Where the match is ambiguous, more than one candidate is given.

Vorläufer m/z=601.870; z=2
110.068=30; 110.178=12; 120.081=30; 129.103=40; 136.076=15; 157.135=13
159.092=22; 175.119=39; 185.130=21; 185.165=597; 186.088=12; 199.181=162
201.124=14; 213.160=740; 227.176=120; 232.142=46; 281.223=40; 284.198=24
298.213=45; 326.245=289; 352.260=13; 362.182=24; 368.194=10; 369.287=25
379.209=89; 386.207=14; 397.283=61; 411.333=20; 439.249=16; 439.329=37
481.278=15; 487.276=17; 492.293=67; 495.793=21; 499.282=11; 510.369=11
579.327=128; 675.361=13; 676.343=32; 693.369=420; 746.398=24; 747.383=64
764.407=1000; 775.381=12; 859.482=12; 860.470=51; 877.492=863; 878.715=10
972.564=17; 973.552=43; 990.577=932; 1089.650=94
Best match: IVILANSIFGR
Chance of being right: 50%
Close rivals: IVILANSLFGR [50%]
Leucine and isoleucine cannot be told apart here.
Peak identities under the best match:
120.081 immonium F
157.135 int LA-28
175.119 y1
185.130 int LA
185.165 a2
186.088 int AN
199.181 int IL-28
201.124 int SI
213.160 b2
227.176 int IL
232.142 y2
298.213 int ILA
326.245 b3
362.182 y3-17
379.209 y3
386.207 int LANS
397.283 int VILA
411.333 a4
439.249 y8(2+)
439.329 b4
487.276 y9-17(2+)
492.293 y4
495.793 y9(2+)
510.369 b5
579.327 y5
675.361 y6-18
676.343 y6-17
693.369 y6
746.398 y7-18
747.383 y7-17
764.407 y7
859.482 y8-18
860.470 y8-17
877.492 y8
972.564 y9-18
973.552 y9-17
990.577 y9
1089.650 y10

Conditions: Species listed for the study: Nitratidesulfovibrio vulgaris str. Hildenborough and Methanococcus maripaludis S2. The sample: material: whole cells; medium: CCMA medium, anaerobic, 37 °C; time: stationary phase. Digest: trypsin. Data were collected with HCD fragmentation on Orbitrap Exploris 480.